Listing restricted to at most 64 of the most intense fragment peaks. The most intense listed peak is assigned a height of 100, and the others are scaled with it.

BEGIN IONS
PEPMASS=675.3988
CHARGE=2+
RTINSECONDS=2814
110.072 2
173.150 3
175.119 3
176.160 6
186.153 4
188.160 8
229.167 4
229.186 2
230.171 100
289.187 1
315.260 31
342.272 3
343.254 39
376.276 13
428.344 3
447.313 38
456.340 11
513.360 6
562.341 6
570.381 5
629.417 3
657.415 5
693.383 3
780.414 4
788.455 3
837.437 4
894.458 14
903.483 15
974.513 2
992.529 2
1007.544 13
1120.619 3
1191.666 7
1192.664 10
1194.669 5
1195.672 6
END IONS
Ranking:
1) [TMT6plex]-IIGGSMDAK[TMT6plex], probability 99%
Molecular formula: C53[13C]8H106N12[15N]2O17S
Precursor error: +3.0 ppm
Share of listed intensity explained: 82%
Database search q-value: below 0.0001
Source protein: Haptoglobin (Hp, Q61646)
Residues: 103-111
Organism: Mus musculus
Precursor neutral mass: 1348.783 Da
Matched peaks: 376.276 -> y1 +K[TMT6plex], 447.313 -> y2 +A, 562.341 -> y3 +D, 693.383 -> y4 +M, 780.414 -> y5 +S, 837.437 -> y6 +G, 894.458 -> y7 +G, 1007.544 -> y8 +I, 343.254 -> b1 +[TMT6plex]-I, 456.340 -> b2 +I, 513.360 -> b3 +G, 570.381 -> b4 +G, 657.415 -> b5 +S, 788.455 -> b6 +M, 903.483 -> b7 +D, 974.513 -> b8 +A, 315.260 -> a1, 428.344 -> a2, 629.417 -> a5, 230.171 -> cleaved tag

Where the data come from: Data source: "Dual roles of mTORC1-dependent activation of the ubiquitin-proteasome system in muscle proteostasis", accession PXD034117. Organism: Mus musculus. Sample conditions: material: skeletal muscle. enzyme=trypsin. For these measurements the instrument was Q Exactive HF.